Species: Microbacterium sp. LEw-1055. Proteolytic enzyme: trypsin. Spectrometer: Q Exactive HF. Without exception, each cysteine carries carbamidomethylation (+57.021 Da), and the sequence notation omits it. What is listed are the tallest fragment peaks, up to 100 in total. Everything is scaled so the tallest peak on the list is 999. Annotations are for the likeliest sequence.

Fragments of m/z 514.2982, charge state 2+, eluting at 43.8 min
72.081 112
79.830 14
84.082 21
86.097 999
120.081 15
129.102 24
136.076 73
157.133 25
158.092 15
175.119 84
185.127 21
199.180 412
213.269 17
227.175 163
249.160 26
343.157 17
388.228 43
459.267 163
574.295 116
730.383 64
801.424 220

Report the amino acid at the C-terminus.
The residue is arginine (R).

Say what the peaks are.
ion	m/z
V immonium	72.081
L/I immonium	86.097
int. LA-28	157.133
y1-17	158.092
y1	175.119
int. LA	185.127
a2	199.180
b2	227.175
y4	388.228
y5	459.267
y6	574.295
y8	730.383
y9	801.424

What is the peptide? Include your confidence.
ILAGVDAAAAR - 99%

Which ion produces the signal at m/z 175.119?
Ion: y1. m/z: 175.119. Corresponds to the last residue (R), charge 1+.

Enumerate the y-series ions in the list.
y1, y4, y5, y6, y8 and y9.